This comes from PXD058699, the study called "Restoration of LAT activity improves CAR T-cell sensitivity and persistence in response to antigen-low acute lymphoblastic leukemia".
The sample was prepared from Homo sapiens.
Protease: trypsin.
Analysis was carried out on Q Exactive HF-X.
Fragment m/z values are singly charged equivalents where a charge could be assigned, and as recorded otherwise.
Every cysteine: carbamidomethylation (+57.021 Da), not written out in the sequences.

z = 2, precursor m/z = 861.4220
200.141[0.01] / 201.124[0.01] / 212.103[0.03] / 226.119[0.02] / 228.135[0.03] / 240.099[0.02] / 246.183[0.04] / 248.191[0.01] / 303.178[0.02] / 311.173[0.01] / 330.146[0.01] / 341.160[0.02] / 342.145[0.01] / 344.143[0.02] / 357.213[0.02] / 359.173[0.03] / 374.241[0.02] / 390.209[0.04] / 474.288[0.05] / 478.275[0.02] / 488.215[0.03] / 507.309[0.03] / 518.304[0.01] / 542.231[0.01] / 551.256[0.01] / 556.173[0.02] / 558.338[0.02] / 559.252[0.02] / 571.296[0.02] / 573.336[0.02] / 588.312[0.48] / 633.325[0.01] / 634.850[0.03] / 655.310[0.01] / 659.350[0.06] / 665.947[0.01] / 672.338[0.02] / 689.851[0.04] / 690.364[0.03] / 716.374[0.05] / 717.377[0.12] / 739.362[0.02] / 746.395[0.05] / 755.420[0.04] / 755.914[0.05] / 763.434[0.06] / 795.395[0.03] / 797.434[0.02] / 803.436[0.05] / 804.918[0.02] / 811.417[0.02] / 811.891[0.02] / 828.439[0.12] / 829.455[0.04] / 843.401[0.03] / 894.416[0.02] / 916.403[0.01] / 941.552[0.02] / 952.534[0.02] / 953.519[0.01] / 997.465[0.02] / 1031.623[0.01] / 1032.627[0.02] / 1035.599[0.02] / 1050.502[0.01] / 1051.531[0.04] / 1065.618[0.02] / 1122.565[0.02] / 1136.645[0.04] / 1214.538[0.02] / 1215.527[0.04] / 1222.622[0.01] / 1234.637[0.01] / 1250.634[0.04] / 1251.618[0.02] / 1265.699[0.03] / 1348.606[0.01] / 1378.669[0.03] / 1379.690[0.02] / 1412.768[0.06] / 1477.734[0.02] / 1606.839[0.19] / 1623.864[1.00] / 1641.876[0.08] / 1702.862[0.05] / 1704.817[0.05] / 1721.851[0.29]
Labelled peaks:
mz,ion
246.183,y2
374.241,y3
573.336,y5
894.416,y8
1050.502,y9
1234.637,y11
212.103,b2
359.173,b3
488.215,b4
559.252,b5
672.338,b6
828.439,b7
1348.606,b12
357.213,y3-NH3
952.534,y9-H3PO4
1065.618,y10-H3PO4
1136.645,y11-H3PO4
1265.699,y12-H3PO4
1412.768,y13-H3PO4
755.420,y14-H3PO4++
795.395,y14-H2O++
341.160,b3-H2O
342.145,b3-NH3
542.231,b5-NH3
655.310,b6-NH3
811.417,b7-NH3
1051.531,b10-H3PO4
1122.565,b11-H3PO4
1250.634,b12-H3PO4
689.851,b13-H3PO4++
1721.851,precursor
Sequence: NPFEAIRPGS[Phospho]AQQVK [almost certain, 99%]
Formula: C72H117N22O25P
Monoisotopic mass: 1720.8298 Da
Error: -0.2 ppm
Bond coverage: 9 of 14